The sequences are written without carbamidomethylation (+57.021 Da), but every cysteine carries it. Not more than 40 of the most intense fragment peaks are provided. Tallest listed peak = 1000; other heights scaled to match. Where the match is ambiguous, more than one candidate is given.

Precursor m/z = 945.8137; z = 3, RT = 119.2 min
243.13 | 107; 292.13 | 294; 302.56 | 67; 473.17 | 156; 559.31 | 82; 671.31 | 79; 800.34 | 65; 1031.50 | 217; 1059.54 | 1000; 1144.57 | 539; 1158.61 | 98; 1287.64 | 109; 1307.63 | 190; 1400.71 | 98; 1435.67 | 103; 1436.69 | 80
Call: KSTLEVEDEIYQIEVPMEDVVEIK - 0.90
Chemical formula: C125H203N27O45S
Precursor error: +1.6 ppm
Share of listed intensity explained: 88%
Cleavages seen: 8 of 23
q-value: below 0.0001
Measured neutral mass: 2834.419 Da
Residues whose order the peaks leave open: K1-E5, V6-E9, P16-K24
Peak annotations:
ion	m/z
y9	1059.54
b10	1144.57
internal-YQ	292.13
b9	1031.50
b11	1307.63
internal-PMED	473.17
y11	1287.64
internal-LE	243.13
y12	1400.71
y10	1158.61
b5	559.31

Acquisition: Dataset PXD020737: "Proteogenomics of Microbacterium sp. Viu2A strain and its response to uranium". Taxon: Microbacterium sp. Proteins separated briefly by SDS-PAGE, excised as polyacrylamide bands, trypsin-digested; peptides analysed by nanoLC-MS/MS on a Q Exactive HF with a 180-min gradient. Sample conditions: strain: Viu2A. Digestion enzyme: trypsin. Mass spectrometer: Q Exactive HF.